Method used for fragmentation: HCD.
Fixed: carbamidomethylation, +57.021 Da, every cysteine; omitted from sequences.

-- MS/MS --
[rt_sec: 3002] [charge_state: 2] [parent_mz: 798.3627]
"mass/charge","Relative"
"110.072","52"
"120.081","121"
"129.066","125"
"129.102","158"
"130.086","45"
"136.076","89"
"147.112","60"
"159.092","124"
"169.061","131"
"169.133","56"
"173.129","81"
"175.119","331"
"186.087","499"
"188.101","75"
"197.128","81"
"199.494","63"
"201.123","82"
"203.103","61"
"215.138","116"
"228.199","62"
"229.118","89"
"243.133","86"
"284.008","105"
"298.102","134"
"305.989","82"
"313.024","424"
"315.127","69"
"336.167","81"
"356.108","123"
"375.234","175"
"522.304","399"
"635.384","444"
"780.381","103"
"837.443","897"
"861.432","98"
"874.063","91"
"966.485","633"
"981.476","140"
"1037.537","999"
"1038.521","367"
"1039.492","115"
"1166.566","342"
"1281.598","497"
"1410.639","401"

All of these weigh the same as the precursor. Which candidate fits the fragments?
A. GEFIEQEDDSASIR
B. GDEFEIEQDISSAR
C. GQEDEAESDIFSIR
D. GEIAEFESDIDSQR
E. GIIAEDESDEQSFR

C

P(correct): 99%
Assigned peaks: y1 175.119 | y3 375.234 | y4 522.304 | y5 635.384 | y7 837.443 | y8 966.485 | y9 1037.537 | y10 1166.566 | y11 1281.598 | y12 1410.639 | b2 186.087 | b3 315.127 | b2-NH3 169.061 | b3-NH3 298.102 | internal SI-CO 173.129 | internal SI 201.123 | internal DI 229.118 | immonium F 120.081